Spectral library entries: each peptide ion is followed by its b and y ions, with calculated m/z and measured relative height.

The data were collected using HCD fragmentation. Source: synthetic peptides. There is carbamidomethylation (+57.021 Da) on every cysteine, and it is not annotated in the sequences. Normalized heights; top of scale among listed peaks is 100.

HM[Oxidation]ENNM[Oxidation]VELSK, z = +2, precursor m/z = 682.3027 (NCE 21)
147.113	15	y1+
234.145	42	y2+
285.102	54	b2+
347.229	35	y3+
414.144	13	b3+
444.671	7	b7++
476.271	15	y4+
509.192	13	b8++
528.187	5	b4+
565.734	10	b9++
575.340	5	y5+
609.250	9	b10++
613.773	100	y10++
789.265	7	b6+
836.418	5	y7+
888.334	19	b7+
950.461	9	y8+
1017.376	28	b8+
1079.504	41	y9+
1130.460	24	b9+
1217.493	10	b10+
1226.539	20	y10+

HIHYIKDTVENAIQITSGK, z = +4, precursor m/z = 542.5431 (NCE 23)
147.113	2	y1+
204.134	2	y2+
251.150	2	b2+
291.166	6	y3+
317.182	10	y6++
373.724	10	y7++
392.214	16	y4+
409.243	5	y8++
450.898	14	b11+++
474.577	43	b12+++
505.298	26	y5+
512.272	7	b13+++
554.301	5	b9++
554.958	5	b14+++
618.822	7	b10++
633.357	93	y6+
655.346	4	b17+++
664.357	8	b5+
675.844	15	b11++
711.362	100	b12++
746.441	18	y7+
767.904	15	b13++
831.934	6	b14++
931.521	2	y9+

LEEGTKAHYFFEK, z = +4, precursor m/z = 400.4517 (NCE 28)
147.113	51	y1+
243.134	31	b2+
276.155	18	y2+
289.484	3	b8+++
367.181	20	y5++
372.177	7	b3+
409.877	27	y10+++
423.224	55	y3+
433.722	16	b8++
435.711	20	y6++
452.891	17	y11+++
471.229	17	y7++
484.898	6	b12+++
495.905	32	y12+++
515.254	8	b9++
535.277	21	y8++
570.292	59	y4+
585.801	8	y9++
614.311	100	y10++
678.833	21	y11++
733.356	42	y5+
870.414	10	y6+
941.452	10	y7+

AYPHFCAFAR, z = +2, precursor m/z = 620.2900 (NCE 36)
175.119	34	y1+
332.160	2	b3+
393.224	6	y3+
454.713	68	y7++
464.262	10	y4+
503.240	26	y8++
624.292	43	y5+
771.361	100	y6+
908.420	28	y7+
1005.472	30	y8+

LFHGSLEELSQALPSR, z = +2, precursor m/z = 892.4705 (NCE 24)
175.119	2	y1+
261.160	2	b2+
262.151	1	y2+
359.204	46	y3+
398.219	30	b3+
455.240	7	b4+
472.288	9	y4+
542.272	6	b5+
543.325	8	y5+
655.356	10	b6+
671.383	5	y6+
758.416	13	y7+
762.394	100	y14++
784.399	8	b7+
835.928	12	y15++
871.500	9	y8+
913.441	8	b8+
1000.542	10	y9+
1026.526	8	b9+
1113.557	3	b10+
1129.585	14	y10+
1241.616	3	b11+
1242.669	8	y11+
1312.653	9	b12+
1329.701	9	y12+
1386.722	29	y13+
1425.737	22	b13+
1523.781	3	y14+

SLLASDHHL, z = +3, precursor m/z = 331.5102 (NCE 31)
132.102	34	y1+
201.123	100	b2+
269.161	15	y2+
304.643	3	y5++
314.207	7	b3+
406.220	5	y3+
608.279	4	y5+
679.316	6	y6+

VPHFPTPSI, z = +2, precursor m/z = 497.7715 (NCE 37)
110.071	31	Imm-H
132.102	52	y1+
197.128	11	b2+
219.134	37	y2+
241.132	1	b4++
289.658	2	b5++
316.187	100	y3+
334.187	71	b3+
340.182	4	b6++
388.708	1	b7++
417.234	5	y4+
481.256	89	b4+
514.287	3	y5+
578.309	10	b5+
661.356	37	y6+
679.356	41	b6+
863.441	6	b8+
895.467	2	y8+

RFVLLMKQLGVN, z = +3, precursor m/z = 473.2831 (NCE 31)
133.061	100	y1+
232.129	5	y2+
304.177	3	b2+
315.210	4	b5++
403.245	18	b3+
508.807	12	b8++
516.329	40	b4+
565.349	7	b9++
593.860	7	b10++
629.413	54	b5+
643.394	4	b11++
658.388	11	y6+
760.454	42	b6+
789.429	6	y7+
888.549	12	b7+
1016.607	4	b8+

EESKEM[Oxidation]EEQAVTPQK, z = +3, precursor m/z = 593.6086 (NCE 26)
147.113	8	y1+
237.140	1	y4++
259.092	14	b2+
275.171	3	y2+
286.674	4	y5++
322.192	4	y6++
372.224	68	y3+
375.652	2	b6++
386.222	7	y7++
440.174	2	b7++
450.743	2	y8++
473.272	70	y4+
504.695	9	b8++
568.724	8	b9++
572.340	72	y5+
588.782	2	y10++
603.262	1	b5+
604.243	10	b10++
643.377	100	y6+
653.303	1	y11++
653.777	2	b11++
704.301	4	b12++
717.351	2	y12++
750.297	6	b6+
760.867	39	y13++
771.436	51	y7+
825.388	2	y14++
879.340	5	b7+
900.479	6	y8+
1008.383	5	b8+
1029.521	2	y9+
1207.478	1	b10+

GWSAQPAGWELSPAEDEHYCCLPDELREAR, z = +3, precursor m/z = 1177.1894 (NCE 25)
175.119	4	y1+
244.108	48	b2+
246.156	8	y2+
331.140	34	b3+
387.217	7	y6++
402.177	25	b4+
493.257	11	y8++
530.236	31	b5+
549.799	5	y9++
627.289	5	b6+
629.814	3	y10++
644.384	6	y5+
698.326	9	b7+
709.829	8	y11++
755.347	3	b8+
773.426	16	y6+
791.361	11	y12++
859.891	8	y13++
924.412	17	y14++
941.426	5	b9+
981.925	5	y15++
985.506	3	y8+
1070.469	3	b10+
1130.491	31	y18++
1174.008	29	y19++
1183.553	3	b11+
1230.550	19	y20++
1270.585	3	b12+
1295.071	19	y21++
1388.110	10	y22++
1416.621	16	y23++
1452.140	7	y24++
1500.666	100	y25++
1564.695	3	y26++
1643.730	5	y28++
1847.816	4	y14+